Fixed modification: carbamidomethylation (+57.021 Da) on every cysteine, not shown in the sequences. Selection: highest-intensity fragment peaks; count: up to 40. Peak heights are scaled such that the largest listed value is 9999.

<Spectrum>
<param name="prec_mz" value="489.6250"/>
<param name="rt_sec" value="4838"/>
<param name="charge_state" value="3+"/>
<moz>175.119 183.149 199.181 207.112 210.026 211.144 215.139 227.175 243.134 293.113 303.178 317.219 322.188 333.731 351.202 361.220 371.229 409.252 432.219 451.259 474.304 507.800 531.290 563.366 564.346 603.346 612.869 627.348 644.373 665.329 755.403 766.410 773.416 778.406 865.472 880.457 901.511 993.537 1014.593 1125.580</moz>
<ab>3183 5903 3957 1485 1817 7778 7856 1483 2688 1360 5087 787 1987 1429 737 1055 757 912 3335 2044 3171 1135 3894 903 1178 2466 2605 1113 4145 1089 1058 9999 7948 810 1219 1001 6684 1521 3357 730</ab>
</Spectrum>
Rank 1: LEPLIKEIVEQR
Est. probability: 99%
Calculated mass: 1465.8504 Da | Share of listed intensity explained: 69% | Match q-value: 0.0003 | Protein match: Apolipoprotein A-I (APOA1, B5XBH3) | Location: 139-150 | Species: Salmo salar | Measured neutral mass: 1465.853 Da | Residues whose order the peaks leave open: L1-E2
Fragment assignments:
y1 +R: 175.119
y2 +Q: 303.178
y3 +E: 432.219
y4 +V: 531.290
y5 +I: 644.373
y6 +E: 773.416
y7 +K: 901.511
y7++: 451.259
y8 +I: 1014.593
y8++: 507.800
y9++ +L: 564.346
y10++ +P: 612.869
b2 +LE: 243.134
y5-NH3: 627.348
y6-H2O: 755.403
a2: 215.139
int(PL-CO): 183.149
int(LI-CO): 199.181
int(PL): 211.144
int(LI): 227.175
int(IKE): 371.229

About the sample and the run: Sample: Salmo salar. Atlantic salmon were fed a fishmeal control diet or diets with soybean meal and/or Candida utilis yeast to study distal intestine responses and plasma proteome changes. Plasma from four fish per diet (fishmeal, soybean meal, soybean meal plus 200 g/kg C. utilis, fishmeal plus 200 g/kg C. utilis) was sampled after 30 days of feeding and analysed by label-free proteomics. Sample conditions: material: blood plasma. Cleaved with trypsin. Analysis was carried out on Q Exactive.